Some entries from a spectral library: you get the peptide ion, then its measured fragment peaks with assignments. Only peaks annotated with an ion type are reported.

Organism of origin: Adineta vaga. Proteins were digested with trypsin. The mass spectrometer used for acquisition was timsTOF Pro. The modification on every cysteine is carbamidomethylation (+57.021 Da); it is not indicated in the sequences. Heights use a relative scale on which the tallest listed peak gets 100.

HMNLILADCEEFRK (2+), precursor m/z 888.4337
246.090 10 internal-MN
269.108 75 b2
365.143 19 b3-H2O
383.154 18 b3
450.285 15 y3
472.257 9 internal-MNLI
496.234 50 b4
579.328 7 y4
581.325 32 a5
592.296 8 b5-NH3
609.320 100 b5
705.368 16 b6-NH3
722.399 37 b6
754.387 12 y12++
754.885 19 y12++ 13C
793.439 19 b7
815.384 18 b13++
819.902 43 y13++
868.400 40 y6
879.426 53 prec-H2O++
879.933 79 prec-NH3++
908.461 35 b8
983.422 34 y7
1054.460 65 y8
1167.548 61 y9
1280.635 16 y10
1326.585 11 b11
1473.668 6 b12
1507.766 14 y12
1508.766 19 y12 13C
Confidence in the match: firm, 99%

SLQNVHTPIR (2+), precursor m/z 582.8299
243.110 10 internal-QN
352.713 8 y6-H2O++
356.193 7 internal-LQN
385.253 10 y3
409.735 6 y7-H2O++
418.745 7 y7++
443.228 28 b4
473.766 11 y8-H2O++
474.260 45 y8-NH3++
482.770 16 y8++
486.303 39 y4
525.268 10 b5-NH3
539.318 7 y9++
542.291 10 b5
573.828 17 prec-H2O++
574.318 21 prec-NH3++
605.353 10 y5-H2O
606.340 9 y5-NH3
623.364 100 y5
651.356 4 a6
679.349 17 b6
722.431 33 y6
752.408 12 a7
780.404 18 b7
818.468 6 y7-H2O
819.454 6 y7-NH3
836.474 63 y7
947.510 17 y8-NH3
964.532 33 y8
Confidence in the match: firm, 99%